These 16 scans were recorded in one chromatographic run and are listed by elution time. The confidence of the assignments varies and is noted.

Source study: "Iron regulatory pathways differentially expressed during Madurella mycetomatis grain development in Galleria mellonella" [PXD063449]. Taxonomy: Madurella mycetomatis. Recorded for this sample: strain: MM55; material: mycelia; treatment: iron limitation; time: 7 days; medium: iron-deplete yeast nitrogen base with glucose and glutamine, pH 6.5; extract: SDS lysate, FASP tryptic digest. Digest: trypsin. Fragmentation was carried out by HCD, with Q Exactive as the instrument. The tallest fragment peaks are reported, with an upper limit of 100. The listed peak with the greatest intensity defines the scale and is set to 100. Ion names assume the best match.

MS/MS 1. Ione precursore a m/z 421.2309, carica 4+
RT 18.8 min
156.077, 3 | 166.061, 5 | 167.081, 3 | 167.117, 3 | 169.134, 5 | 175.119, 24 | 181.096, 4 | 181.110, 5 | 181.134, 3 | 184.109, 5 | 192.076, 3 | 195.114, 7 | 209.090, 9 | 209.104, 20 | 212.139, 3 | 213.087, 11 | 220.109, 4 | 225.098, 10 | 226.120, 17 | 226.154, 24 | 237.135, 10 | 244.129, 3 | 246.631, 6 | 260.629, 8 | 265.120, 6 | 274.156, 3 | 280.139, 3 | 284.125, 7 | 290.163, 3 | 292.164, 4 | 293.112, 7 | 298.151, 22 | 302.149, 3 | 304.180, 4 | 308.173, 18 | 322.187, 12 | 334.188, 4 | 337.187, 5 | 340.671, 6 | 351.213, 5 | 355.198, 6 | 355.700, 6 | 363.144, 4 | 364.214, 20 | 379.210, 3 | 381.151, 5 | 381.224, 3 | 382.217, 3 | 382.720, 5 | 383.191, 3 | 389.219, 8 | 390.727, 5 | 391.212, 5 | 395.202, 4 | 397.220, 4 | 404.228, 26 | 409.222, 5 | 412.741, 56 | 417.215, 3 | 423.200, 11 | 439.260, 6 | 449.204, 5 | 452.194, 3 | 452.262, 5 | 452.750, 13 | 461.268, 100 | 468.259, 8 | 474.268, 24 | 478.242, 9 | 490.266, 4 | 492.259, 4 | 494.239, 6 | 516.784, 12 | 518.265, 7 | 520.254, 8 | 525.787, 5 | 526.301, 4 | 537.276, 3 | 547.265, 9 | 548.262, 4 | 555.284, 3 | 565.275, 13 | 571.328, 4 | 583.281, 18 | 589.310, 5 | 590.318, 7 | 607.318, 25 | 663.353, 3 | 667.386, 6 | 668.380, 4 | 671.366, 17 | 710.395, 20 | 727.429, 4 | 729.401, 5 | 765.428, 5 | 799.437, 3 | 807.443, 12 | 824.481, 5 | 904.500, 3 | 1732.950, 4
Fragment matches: y(1) 175.119, y(4) 474.268, y(6) 727.429, y(6)(2+) 364.214, y(7) 824.481, y(7)(2+) 412.741, y(8)(2+) 461.268, y(9)(2+) 525.787, y(10)(2+) 607.318, y(11)(2+) 671.366, b(2) 244.129, b(8)(2+) 478.242, y(6)-NH3 710.395, y(6)-NH3(2+) 355.700, y(7)-NH3 807.443, y(7)-NH3(2+) 404.228, y(8)-NH3 904.500, y(8)-H2O(2+) 452.262, y(8)-NH3(2+) 452.750, y(9)-H2O(2+) 516.784, b(2)-H2O 226.120, b(9)-NH3(2+) 518.265, PP-CO internal 167.117, PP internal 195.114, KP internal 226.154, YE-CO internal 265.120, KY internal 292.164, YE internal 293.112, PPR internal 351.213, PKY internal 389.219
Proposed peptides: {"DKPKYEPPPRPTTR": "99%"}
Error: -0.2 ppm; Bonds covered: 9 of 13; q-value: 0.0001; Observed mass: 1680.894 Da; Order taken from the database: D1-K2, P9-R10, P11-T13

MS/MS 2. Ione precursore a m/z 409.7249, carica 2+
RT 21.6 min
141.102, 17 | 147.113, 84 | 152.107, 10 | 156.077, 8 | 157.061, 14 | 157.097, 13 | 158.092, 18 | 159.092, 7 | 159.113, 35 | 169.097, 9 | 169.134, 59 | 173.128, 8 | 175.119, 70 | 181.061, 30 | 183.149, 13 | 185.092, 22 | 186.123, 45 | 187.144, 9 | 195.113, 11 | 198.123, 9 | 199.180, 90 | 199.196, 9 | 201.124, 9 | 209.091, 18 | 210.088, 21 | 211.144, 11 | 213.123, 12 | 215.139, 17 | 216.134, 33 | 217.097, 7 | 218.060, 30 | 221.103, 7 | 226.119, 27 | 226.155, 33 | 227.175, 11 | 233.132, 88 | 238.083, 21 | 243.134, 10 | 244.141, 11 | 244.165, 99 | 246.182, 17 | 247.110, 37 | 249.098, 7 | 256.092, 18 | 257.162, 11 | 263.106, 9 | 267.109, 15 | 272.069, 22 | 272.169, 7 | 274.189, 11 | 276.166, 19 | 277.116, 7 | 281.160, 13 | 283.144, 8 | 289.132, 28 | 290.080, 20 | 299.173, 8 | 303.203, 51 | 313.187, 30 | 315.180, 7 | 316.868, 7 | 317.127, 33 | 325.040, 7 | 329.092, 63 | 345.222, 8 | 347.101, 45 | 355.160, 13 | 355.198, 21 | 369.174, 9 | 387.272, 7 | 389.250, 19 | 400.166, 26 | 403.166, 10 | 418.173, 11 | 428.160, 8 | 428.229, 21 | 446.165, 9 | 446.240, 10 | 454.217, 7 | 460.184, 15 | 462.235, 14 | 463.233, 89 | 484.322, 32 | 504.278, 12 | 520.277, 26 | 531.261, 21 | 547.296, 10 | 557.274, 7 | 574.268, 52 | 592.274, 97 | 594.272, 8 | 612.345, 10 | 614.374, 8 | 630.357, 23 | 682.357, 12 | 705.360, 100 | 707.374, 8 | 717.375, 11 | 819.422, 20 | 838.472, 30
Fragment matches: y(1) 147.113, y(2) 246.182, y(3) 303.203, y(4) 463.233, y(5) 592.274, y(6) 705.360, b(2) 227.175, y(5)-H2O 574.268, a(2) 199.180, C[Carbamidomethyl]GV internal 317.127, EC[Carbamidomethyl]G-H2O internal 329.092, EC[Carbamidomethyl]G internal 347.101, LEC[Carbamidomethyl] internal 403.166, LEC[Carbamidomethyl]G internal 460.184
Proposed peptides: {"LLEC[Carbamidomethyl]GVK": "95%"}
Error: -1.9 ppm; Bonds covered: 6 of 6; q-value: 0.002; Observed mass: 817.435 Da; Order taken from the database: none

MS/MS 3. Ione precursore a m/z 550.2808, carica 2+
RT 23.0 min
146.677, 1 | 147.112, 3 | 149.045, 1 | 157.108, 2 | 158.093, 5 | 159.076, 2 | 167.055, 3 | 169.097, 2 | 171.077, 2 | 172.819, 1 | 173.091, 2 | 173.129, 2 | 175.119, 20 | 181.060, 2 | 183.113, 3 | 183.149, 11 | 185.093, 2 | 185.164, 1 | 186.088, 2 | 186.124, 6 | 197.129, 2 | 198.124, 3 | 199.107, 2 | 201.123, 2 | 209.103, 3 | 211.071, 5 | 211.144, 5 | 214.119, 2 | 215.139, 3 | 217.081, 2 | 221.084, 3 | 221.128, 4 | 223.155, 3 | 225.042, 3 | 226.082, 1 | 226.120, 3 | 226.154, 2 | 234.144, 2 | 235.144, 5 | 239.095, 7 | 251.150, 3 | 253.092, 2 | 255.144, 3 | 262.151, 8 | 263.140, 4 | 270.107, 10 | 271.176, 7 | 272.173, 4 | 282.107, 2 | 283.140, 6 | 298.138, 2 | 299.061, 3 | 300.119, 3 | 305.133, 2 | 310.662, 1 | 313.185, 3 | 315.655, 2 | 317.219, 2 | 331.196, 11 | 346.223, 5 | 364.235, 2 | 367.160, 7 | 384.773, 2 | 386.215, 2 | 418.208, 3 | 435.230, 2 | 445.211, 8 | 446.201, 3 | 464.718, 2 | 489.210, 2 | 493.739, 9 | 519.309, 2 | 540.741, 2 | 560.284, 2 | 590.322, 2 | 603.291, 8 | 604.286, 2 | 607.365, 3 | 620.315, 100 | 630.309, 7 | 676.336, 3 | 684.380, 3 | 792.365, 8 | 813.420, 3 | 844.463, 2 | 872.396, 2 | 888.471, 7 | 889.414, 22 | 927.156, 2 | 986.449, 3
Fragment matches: y(1) 175.119, y(5) 620.315, y(5)(2+) 310.662, y(7) 792.365, y(8) 889.414, y(8)(2+) 445.211, y(9)(2+) 493.739, b(2) 211.144, y(1)-H2O 157.108, y(1)-NH3 158.093, y(5)-NH3 603.291, y(8)-NH3 872.396, a(2) 183.149, GQ internal 186.088, PGD internal 270.107, PGQ internal 283.140, PPGD internal 367.160, PGQY internal 446.201
Proposed peptides: {"LPPGDPGQYR": "85%"}
Error: +1.1 ppm; Bonds covered: 5 of 9; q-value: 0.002; Observed mass: 1098.547 Da; Order taken from the database: G4-D5, P6-Y9

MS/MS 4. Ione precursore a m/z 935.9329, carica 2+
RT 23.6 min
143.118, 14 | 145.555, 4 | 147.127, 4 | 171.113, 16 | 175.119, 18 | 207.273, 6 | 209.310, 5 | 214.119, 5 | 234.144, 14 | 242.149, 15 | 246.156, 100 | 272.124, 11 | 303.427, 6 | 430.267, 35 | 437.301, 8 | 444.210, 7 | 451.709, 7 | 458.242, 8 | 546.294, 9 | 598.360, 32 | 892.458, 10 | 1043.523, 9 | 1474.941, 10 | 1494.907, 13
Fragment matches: y(2) 234.144, y(4) 430.267, y(6) 598.360, b(2) 171.113, b(3) 242.149, a(2) 143.118, AAE internal 272.124
Proposed peptides: {"AVAAEEDEEAEEPAPVSK": "90%"}
Error: +1.7 ppm; Bonds covered: 5 of 17; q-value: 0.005; Observed mass: 1869.851 Da; Order taken from the database: A1-V2, A4-E12, P13-A14, P15-V16, S17-K18

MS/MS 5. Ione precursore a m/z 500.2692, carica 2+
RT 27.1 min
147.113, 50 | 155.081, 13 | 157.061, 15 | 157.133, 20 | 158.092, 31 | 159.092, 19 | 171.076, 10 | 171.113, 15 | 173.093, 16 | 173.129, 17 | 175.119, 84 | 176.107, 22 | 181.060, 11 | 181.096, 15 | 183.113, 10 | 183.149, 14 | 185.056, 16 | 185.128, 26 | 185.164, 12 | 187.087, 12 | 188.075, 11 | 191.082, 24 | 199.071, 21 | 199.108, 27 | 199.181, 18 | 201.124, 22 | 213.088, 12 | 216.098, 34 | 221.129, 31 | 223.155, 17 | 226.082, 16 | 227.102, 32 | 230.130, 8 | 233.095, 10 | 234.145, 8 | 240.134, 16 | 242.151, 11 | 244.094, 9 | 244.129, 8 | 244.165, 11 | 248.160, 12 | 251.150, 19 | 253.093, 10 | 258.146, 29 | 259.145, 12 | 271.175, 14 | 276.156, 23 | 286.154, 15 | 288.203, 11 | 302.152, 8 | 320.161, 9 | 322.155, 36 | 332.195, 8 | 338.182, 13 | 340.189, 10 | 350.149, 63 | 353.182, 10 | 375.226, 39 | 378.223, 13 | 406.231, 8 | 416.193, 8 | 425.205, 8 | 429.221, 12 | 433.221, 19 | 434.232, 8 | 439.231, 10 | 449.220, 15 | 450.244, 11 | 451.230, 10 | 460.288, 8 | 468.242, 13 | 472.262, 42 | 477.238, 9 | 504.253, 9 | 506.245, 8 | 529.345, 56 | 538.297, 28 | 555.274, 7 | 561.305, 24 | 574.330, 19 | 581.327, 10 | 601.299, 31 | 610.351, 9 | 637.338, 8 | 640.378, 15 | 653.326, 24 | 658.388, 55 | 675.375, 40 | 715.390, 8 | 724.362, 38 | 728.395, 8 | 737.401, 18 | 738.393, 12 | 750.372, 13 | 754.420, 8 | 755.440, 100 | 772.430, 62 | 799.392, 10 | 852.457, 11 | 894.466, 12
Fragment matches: no ion series assigned
Proposed peptides: no peptide assigned
Observed mass: 998.524 Da

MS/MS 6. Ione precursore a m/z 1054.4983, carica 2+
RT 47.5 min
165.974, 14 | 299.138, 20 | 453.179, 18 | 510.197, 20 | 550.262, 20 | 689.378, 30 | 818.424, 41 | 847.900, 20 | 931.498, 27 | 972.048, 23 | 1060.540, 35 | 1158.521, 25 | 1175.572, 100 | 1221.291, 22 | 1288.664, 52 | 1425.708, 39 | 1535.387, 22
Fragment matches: y(5) 689.378, y(6) 818.424, y(7) 931.498, y(8) 1060.540, y(9) 1175.572, y(10) 1288.664, y(11) 1425.708, a(2) 299.138
Proposed peptides: {"YYGGNQHIDEIELLC[Carbamidomethyl]QR": "90%"}
Error: +1.3 ppm; Bonds covered: 7 of 16; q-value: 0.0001; Observed mass: 2106.982 Da; Order taken from the database: Y1-Q6, L13-R17

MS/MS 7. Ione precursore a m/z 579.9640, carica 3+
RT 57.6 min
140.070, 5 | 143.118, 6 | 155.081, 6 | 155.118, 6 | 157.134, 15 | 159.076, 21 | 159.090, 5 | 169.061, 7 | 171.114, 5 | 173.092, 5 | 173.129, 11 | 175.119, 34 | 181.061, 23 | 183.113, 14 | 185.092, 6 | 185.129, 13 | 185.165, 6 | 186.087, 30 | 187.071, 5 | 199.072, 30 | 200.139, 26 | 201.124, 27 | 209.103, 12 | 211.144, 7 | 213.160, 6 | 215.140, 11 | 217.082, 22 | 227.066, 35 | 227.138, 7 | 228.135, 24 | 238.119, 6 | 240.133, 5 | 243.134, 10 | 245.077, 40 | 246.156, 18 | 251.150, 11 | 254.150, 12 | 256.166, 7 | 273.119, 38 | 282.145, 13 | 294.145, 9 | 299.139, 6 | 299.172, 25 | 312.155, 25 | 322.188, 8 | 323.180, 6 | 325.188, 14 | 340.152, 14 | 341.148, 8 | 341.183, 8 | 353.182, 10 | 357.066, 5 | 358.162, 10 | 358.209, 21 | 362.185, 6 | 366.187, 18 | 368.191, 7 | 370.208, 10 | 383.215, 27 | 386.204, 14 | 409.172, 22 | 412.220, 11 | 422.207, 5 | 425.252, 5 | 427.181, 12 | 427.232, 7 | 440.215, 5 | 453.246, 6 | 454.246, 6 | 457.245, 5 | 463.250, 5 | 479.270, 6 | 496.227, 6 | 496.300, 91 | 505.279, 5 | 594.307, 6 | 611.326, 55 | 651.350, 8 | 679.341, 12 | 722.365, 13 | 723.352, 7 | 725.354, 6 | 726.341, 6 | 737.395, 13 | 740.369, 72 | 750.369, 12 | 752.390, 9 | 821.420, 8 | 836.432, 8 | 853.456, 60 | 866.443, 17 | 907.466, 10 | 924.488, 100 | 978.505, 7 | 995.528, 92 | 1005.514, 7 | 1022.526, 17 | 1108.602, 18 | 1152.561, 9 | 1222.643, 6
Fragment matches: y(1) 175.119, y(2) 246.156, y(3) 383.215, y(4) 496.300, y(5) 611.326, y(6) 740.369, y(7) 853.456, y(7)(2+) 427.232, y(8) 924.488, y(9) 995.528, y(10) 1108.602, y(11) 1222.643, b(2) 245.077, b(3) 358.162, y(3)-NH3 366.187, y(4)-NH3 479.270, y(5)-NH3 594.307, y(6)-H2O 722.365, y(7)-NH3 836.432, y(8)-NH3 907.466, y(9)-NH3 978.505, b(2)-H2O 227.066, b(3)-H2O 340.152, b(4)-H2O 427.181, b(7)-H2O 725.354, a(2) 217.082, LA-CO internal 157.134, SA internal 159.076, IS-CO internal 173.129, IS-H2O internal 183.113, LA internal 185.129, AN internal 186.087, NL-CO internal 200.139, IS internal 201.124, HA internal 209.103, LE-CO internal 215.140, NL internal 228.135, LE internal 243.134, LH internal 251.150, LAA internal 256.166, SAN internal 273.119, ANL internal 299.172, LHA internal 322.188, ANLA internal 370.208, ISAN internal 386.204
Proposed peptides: {"EDISANLAALEDLHAR": "99%"}
Error: +0.5 ppm; Bonds covered: 13 of 15; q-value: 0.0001; Observed mass: 1736.870 Da; Order taken from the database: E1-D2, S4-A5

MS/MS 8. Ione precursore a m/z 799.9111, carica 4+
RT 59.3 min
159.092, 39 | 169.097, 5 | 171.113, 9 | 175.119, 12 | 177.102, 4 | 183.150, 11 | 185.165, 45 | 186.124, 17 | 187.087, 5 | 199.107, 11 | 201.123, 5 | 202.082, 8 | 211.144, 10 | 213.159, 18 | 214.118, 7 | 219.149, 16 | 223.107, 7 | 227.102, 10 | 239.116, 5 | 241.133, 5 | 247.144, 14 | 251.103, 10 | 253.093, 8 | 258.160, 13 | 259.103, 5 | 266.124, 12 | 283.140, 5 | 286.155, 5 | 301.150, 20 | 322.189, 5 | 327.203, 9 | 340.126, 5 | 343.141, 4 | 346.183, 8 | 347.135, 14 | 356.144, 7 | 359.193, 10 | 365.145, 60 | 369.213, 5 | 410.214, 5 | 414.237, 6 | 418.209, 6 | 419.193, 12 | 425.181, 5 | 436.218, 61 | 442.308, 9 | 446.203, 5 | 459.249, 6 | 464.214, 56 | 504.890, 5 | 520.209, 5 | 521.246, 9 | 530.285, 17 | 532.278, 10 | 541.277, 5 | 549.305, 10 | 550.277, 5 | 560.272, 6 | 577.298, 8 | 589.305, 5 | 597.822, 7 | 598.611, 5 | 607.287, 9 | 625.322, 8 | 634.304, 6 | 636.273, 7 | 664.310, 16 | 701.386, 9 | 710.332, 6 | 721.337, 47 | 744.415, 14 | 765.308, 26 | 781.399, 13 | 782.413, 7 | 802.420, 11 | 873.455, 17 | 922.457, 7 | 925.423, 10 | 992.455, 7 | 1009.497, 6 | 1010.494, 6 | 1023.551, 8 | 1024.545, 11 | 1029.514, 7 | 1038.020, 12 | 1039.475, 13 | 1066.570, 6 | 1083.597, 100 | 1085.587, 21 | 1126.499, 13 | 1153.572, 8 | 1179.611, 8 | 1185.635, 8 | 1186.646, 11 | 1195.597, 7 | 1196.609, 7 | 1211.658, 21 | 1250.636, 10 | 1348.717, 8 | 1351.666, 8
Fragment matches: y(1) 175.119, y(2) 322.189, y(3) 459.249, y(4) 530.285, y(6) 744.415, y(7) 873.455, y(9) 1083.597, y(10) 1211.658, y(11) 1348.717, y(14)(2+) 802.420, y(19)(2+) 1038.020, y(22)(2+) 1195.597, b(2) 213.159, b(9) 1009.497, b(11) 1179.611, y(9)-NH3 1066.570, y(10)-NH3(2+) 597.822, y(19)-NH3(2+) 1029.514, b(22)-H2O(2+) 1153.572, a(2) 185.165, HDS internal 340.126, ATHD internal 425.181, immonium W 159.092, b(9) M+1 1010.494
Proposed peptides: {"VIWVATHDSIGLGEDGPTHQPIETLAHFR": "99%"}
Error: +1.6 ppm; Bonds covered: 15 of 28; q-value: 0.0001; Observed mass: 3195.615 Da; Order taken from the database: V1-I2, W3-H7, D8-S9, L12-D15, G16-T18, P21-I22, T24-L25
Further peaks fit a co-eluting peptide: GGGFGGGSSFGGGSGFSGGGFGGGGFGGGR, 3+, precursor 800.35. Ions: y(4) 346.183, y(6) 550.277, y(9) 721.337, y(11) 925.423, y(13) 1039.475, y(14) 1126.499

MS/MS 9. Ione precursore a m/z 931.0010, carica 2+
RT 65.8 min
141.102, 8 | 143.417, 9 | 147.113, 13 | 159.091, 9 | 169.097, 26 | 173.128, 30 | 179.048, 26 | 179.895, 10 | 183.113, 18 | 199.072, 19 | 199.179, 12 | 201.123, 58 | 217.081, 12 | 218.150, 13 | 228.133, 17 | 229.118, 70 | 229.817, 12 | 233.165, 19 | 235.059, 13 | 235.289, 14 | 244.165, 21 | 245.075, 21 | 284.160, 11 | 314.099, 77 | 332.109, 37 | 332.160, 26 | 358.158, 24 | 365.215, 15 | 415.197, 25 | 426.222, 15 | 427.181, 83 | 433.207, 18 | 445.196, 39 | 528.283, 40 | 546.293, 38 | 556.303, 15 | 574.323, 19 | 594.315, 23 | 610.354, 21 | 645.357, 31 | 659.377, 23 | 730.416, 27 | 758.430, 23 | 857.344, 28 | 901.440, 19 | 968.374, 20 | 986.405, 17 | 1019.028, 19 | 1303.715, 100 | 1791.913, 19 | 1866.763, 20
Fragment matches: y(1) 147.113, y(2) 244.165, y(5) 574.323, y(6) 645.357, y(7) 758.430, y(12) 1303.715, b(2) 229.118, b(3) 358.158, b(4) 445.196, y(5)-H2O 556.303, b(4)-H2O 427.181, a(2) 201.123, DES-H2O internal 314.099, DES internal 332.109, PAY internal 332.160, PAYT internal 433.207, PAYTL internal 546.293, PAYTLI internal 659.377
Proposed peptides: {"LDESIPAYTLIATQTPK": "99%"}
Error: -0.3 ppm; Bonds covered: 9 of 16; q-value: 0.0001; Observed mass: 1859.987 Da; Order taken from the database: L1-D2, P6-L10, T13-T15

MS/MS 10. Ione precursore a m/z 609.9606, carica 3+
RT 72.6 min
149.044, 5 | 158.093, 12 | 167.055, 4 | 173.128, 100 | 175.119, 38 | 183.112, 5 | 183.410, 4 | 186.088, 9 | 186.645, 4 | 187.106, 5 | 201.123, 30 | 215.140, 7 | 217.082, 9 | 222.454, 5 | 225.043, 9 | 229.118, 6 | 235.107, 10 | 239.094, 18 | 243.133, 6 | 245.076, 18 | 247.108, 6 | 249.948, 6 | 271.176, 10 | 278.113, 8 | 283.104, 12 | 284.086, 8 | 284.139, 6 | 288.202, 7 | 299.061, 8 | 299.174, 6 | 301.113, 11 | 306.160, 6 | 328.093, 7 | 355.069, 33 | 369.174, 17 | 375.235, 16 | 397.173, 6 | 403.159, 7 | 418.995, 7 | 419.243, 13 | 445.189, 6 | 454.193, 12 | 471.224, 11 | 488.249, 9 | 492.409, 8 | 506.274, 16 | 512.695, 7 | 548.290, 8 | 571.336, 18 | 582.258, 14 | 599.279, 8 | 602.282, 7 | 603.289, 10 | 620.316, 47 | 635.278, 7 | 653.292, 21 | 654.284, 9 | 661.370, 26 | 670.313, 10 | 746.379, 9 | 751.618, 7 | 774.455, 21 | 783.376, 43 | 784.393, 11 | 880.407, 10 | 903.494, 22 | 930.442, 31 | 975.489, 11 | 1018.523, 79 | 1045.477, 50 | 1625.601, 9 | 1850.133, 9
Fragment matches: y(1) 175.119, y(2) 288.202, y(3) 375.235, y(4) 506.274, y(5) 620.316, y(6) 783.376, y(7) 930.442, b(2) 186.088, b(3) 301.113, b(5) 471.224, b(6) 599.279, b(7) 670.313, b(10) 1045.477, y(2)-NH3 271.176, y(5)-NH3 603.289, b(3)-H2O 283.104, b(3)-NH3 284.086, b(4)-NH3 397.173, b(5)-NH3 454.193, b(6)-NH3 582.258, b(7)-NH3 653.292, b(9)-H2O 880.407, a(2) 158.093
Proposed peptides: {"QGDLGQAIDFYNMSLR": "99%"}
Error: -1.2 ppm; Bonds covered: 12 of 15; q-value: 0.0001; Observed mass: 1826.860 Da; Order taken from the database: Q1-G2, L4-G5, I8-D9
Further peaks fit a co-eluting peptide: TVDEILELMR, 2+, precursor 609.82. Ions: b(2) 201.123, y(2) 306.160, y(3) 419.243, b(4) 445.189, y(5) 661.370, y(6) 774.455, y(7) 903.494, y(8) 1018.523

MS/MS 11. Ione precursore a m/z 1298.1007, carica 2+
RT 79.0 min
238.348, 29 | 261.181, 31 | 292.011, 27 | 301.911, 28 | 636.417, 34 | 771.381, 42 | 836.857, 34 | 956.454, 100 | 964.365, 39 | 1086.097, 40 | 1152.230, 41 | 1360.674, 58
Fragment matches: y(7) 771.381, y(9) 956.454, y(12) 1360.674
Proposed peptides: {"ESTIDGINEEFYQINAGATGFYR": "60%"}
Observed mass: 2594.187 Da

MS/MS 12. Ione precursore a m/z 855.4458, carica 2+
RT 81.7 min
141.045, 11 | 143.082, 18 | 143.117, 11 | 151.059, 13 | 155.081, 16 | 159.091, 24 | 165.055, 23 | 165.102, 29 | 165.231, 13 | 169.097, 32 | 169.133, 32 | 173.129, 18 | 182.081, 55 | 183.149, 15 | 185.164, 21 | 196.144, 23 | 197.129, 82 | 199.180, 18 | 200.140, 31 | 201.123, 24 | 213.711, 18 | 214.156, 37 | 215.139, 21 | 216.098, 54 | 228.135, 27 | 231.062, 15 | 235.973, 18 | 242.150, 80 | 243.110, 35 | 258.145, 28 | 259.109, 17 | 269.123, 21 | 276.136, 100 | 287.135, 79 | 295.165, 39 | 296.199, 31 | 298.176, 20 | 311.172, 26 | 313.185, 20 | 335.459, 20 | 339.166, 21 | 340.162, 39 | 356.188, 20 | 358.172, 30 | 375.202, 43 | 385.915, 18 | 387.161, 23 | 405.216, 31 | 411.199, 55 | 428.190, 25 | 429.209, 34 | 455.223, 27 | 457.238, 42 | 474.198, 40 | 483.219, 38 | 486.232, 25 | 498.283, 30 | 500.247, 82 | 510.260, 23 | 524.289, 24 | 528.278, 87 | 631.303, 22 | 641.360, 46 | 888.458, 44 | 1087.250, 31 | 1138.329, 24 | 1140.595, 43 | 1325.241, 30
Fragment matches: no ion series assigned
Proposed peptides: no confident match
Observed mass: 1708.877 Da

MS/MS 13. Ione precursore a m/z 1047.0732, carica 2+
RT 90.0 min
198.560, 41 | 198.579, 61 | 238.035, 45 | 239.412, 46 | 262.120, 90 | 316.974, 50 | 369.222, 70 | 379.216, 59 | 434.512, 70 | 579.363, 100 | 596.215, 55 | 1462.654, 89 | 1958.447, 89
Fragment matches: y(3) 369.222, y(5) 579.363, b(2) 262.120
Proposed peptides: {"FNIDAINDAIVNTIPIPPR": "60%"}
Observed mass: 2092.132 Da

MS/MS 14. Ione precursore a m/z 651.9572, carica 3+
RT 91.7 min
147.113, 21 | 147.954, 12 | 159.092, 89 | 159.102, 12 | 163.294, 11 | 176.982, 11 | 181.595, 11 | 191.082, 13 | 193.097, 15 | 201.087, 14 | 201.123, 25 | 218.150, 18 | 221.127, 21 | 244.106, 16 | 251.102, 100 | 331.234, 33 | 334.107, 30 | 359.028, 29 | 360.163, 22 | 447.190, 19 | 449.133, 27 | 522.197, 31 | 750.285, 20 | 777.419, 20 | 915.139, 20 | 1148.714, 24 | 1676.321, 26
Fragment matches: y(1) 147.113, y(2) 218.150, y(3) 331.234, y(7) 777.419, b(4) 522.197, y(2)-NH3 201.123, a(2) 251.102, DSM internal 334.107, SMDL internal 447.190, DSMD internal 449.133, immonium W 159.092
Proposed peptides: {"DYWGYTFEDSMDLIAK": "90%"}
Error: -0.2 ppm; Bonds covered: 5 of 15; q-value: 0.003; Observed mass: 1952.850 Da; Order taken from the database: D1-G4, Y5-D9, S10-L13

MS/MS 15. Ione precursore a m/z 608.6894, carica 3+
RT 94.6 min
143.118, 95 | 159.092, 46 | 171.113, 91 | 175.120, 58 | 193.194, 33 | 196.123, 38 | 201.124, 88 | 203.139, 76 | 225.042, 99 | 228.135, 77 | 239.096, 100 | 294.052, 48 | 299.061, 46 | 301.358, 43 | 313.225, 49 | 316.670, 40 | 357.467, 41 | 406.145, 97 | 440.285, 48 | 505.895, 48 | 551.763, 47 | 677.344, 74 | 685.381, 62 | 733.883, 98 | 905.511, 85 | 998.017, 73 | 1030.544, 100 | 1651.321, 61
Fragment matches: y(1) 175.120, y(5) 685.381, y(8) 1030.544, b(2) 171.113, b(3) 228.135, b(5) 440.285, a(2) 143.118, immonium W 159.092
Proposed peptides: {"LGGLVILQPTFNWLPR": "90%"}
Error: +0.3 ppm; Bonds covered: 6 of 15; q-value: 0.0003; Observed mass: 1823.046 Da; Order taken from the database: L1-G2, L4-V5, I6-Q8, P9-F11, N12-P15

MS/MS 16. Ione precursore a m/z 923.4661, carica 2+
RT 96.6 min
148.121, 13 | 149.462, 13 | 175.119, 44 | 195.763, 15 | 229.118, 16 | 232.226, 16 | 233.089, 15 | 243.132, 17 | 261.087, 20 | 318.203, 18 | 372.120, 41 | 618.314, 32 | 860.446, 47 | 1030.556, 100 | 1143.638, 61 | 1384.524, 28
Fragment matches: y(1) 175.119, y(5) 618.314, y(7) 860.446, y(9) 1030.556, y(10) 1143.638, b(2) 261.087, b(3)-H2O 372.120, EV internal 229.118, LE internal 243.132
Proposed peptides: {"EMEVDVIGLLESDLQR": "90%"}
Error: -0.7 ppm; Bonds covered: 6 of 15; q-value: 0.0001; Observed mass: 1844.918 Da; Order taken from the database: E1-M2, E3-V6, G8-L9, L10-E11, S12-Q15